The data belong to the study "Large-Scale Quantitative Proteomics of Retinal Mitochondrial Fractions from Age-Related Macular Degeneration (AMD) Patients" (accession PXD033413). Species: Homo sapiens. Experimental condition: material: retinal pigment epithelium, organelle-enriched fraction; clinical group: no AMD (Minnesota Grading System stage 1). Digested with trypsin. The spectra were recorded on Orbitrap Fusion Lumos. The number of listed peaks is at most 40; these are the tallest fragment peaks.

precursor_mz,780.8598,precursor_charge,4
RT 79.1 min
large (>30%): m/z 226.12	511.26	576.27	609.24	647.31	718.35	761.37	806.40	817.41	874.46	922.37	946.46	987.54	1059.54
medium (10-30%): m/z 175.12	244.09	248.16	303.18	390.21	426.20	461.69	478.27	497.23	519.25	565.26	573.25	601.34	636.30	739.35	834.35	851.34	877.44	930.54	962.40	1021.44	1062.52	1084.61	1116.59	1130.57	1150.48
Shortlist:
* RVS[+79.9663]GEPQQSGDGSLSPQAEAIEVAAGESAGR	85%
Modifications: phosphorylation on S3 | Calculated mass: 3119.4157 Da | Matched intensity: 55% | Cleavages seen: 14 of 30 | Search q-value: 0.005 | Protein match: Chloride intracellular channel protein 6 (CLIC6, Q96NY7) | Location: 291-321 | Protein's organism: Homo sapiens | Order not fixed by the main ion series: R1-E5, P6-Q7, S9-E19, A29-G30
Peak annotations: 175.12 y1+, 303.18 y3+, 390.21 y4+, 519.25 y5+, 576.27 y6+, 647.31 y7+, 718.35 y8+, 817.41 y9+, 946.46 y10+, 1059.54 y11+, 1130.57 y12+, 609.24 b5+, 834.35 b7+, 962.40 b8+, 511.26 b5-H3PO4+, 226.12 PQ internal, 426.20 PQAE internal, 497.23 PQAEA internal